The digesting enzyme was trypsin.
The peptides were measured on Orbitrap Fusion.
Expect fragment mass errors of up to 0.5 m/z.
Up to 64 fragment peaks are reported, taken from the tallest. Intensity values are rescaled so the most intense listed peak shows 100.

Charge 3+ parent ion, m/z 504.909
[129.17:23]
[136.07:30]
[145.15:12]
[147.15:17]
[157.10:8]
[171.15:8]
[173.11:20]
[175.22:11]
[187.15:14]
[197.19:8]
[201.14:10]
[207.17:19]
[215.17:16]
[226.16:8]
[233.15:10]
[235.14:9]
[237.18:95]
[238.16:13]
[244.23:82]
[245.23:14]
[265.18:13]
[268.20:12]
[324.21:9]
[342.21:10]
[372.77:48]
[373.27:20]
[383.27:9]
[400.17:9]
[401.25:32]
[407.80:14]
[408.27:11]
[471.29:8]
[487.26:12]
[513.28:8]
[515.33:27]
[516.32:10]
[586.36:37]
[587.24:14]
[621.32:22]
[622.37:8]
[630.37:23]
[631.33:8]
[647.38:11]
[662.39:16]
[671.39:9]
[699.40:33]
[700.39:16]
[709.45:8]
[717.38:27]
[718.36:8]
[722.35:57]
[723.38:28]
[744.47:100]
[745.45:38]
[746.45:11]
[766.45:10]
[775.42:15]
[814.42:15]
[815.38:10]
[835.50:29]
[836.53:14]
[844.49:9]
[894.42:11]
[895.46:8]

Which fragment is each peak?
175.22 -> y1, 401.25 -> y3, 201.14 -> y3^2+, 515.33 -> y4, 630.37 -> y5, 717.38 -> y6, 814.42 -> y7, 407.80 -> y7^2+, 187.15 -> b2, 324.21 -> b3, 471.29 -> b4, 586.36 -> b5, 699.40 -> b6, 157.10 -> y1-H2O, 383.27 -> y3-H2O, 516.32 -> y4 isotope, 587.24 -> b5 isotope, 631.33 -> y5 isotope, 700.39 -> b6 isotope, 718.36 -> y6 isotope, 815.38 -> y7 isotope

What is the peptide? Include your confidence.
1. VSHFDIPSDNPER - 0.99

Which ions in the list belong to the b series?
b2, b3, b4, b5 and b6.

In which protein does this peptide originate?
Glyoxalase (Nmar_0233, A9A301), residues 4 to 16.

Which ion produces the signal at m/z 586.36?
For m/z 586.36, the assignment is b5: the first 5 residues (VSHFD), charge 1+.